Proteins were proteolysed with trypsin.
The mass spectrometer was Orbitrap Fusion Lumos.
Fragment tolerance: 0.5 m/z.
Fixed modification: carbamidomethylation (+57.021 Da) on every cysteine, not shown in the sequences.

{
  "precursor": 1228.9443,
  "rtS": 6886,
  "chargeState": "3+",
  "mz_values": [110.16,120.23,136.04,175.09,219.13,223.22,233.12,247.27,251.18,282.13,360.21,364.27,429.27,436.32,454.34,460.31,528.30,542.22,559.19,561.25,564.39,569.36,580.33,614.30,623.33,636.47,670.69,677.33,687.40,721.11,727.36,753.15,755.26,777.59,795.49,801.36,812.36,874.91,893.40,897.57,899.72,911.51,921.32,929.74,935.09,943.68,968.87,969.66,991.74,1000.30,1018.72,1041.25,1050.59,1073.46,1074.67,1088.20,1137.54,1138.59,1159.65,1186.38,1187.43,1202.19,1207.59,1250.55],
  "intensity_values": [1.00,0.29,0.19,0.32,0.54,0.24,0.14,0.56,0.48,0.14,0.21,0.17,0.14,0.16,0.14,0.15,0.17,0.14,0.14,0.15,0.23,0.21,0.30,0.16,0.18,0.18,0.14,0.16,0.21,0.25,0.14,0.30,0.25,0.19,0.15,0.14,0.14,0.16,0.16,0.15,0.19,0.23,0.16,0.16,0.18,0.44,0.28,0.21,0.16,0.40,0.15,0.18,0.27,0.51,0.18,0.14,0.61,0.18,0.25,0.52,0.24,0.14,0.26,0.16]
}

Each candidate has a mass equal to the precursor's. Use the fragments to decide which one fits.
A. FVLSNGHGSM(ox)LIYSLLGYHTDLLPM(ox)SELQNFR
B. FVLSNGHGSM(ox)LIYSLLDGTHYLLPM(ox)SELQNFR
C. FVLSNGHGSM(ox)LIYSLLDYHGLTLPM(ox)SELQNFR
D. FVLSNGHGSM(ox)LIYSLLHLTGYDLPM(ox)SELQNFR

Choice D, FVLSNGHGSM(ox)LIYSLLHLTGYDLPM(ox)SELQNFR.

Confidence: 0.99
Marked peaks: 110.16 = immonium H, 1137.54 = y9, 247.27 = b2, 219.13 = a2, 943.68 = b17^2, 1000.30 = b18^2, 175.09 = y1, 580.33 = b11^2, 968.87 = y16^2, 1050.59 = b19^2, 1207.59 = y20^2, 755.26 = b7, 1159.65 = b11, 564.39 = y4, 360.21 = b3, 569.36 = y9^2, 136.04 = immonium Y, 1138.59 = y9 13C, 893.40 = y7, 677.33 = y5, 1250.55 = y10, 929.74 = y23^3, 436.32 = y3, 561.25 = b5, 812.36 = b8, 429.27 = b4-H2O, 727.36 = a7